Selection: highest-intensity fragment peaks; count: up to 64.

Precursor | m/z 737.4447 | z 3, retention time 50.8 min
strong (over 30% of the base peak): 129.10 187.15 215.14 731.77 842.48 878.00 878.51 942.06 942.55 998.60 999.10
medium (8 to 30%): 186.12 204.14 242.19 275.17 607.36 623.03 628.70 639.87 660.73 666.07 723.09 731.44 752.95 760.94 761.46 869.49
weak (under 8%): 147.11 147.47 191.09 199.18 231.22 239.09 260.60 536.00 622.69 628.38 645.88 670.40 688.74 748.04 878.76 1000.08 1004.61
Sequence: TLIKAYGIRFDIIVFGKAGK, high
Modified residues: none; Formula: C106H172N26O25; Calculated monoisotopic mass: 2209.2987 Da; Precursor error: +6.1 ppm; Share of listed intensity explained: 75%; Observed mass: 2209.312 Da; Order not fixed by the main ion series: T1-L2, Y6-D11, F15-K17
Peak labels: y1-H2O at 129.10, y1 at 147.11, y2-H2O at 186.12, a2 at 187.15, y2 at 204.14, b2 at 215.14, IK internal at 242.19, y3 at 275.17, y6 at 607.36, b11++ at 639.87, y18+++ at 666.07, parent-H2O+++ at 731.44, parent-NH3+++ at 731.77, b13++ at 752.95, y15++ at 842.48, y16-NH3++ at 869.49, y16++ at 878.00, y16++ iso1 at 878.51, y17++ at 942.06, y18++ at 998.60, y18++ iso1 at 999.10

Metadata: Sample species: Homo sapiens. Protease: trypsin. Acquired with HCD fragmentation.